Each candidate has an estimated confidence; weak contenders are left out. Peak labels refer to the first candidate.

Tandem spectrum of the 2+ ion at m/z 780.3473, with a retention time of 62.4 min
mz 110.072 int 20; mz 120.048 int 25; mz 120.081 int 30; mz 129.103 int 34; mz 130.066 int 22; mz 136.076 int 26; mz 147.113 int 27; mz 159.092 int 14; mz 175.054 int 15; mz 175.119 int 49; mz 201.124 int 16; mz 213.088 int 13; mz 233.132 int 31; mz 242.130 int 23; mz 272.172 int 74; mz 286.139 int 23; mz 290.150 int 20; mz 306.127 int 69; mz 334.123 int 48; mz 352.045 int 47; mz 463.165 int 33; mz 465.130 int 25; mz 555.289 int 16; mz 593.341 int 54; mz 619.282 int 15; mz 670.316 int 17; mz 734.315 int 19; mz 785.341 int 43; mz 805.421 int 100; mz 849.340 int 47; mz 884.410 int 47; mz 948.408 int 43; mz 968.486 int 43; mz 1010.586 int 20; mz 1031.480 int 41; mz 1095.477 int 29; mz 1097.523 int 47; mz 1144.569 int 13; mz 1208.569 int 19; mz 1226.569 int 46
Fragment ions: y1 = 175.119, y5 = 593.341, y7 = 805.421, y8 = 968.486, y9 = 1097.523, y10 = 1226.569, b2 = 334.123, b3 = 463.165, y10-H2O = 1208.569, a1 = 120.048, a2 = 306.127, int. PD = 213.088, imm(Y) = 136.076, imm(W) = 159.092
Likeliest peptide: M(ox)WEEYPDVYGVR
Confidence: 99%
Alternative assignments: none
Calculated monoisotopic mass: 1558.6762 Da; Error: +2.4 ppm; Bond coverage: 6 of 11; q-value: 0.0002; Protein's organism: Homo sapiens

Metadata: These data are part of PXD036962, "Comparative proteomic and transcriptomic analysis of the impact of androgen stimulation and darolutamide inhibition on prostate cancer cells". Sampled organism(s): Homo sapiens. Sample details: strain: VCaP; material: prostate cancer cell line. Peptides were generated by digestion with trypsin. Instrument = Q Exactive Plus; fragmentation = HCD.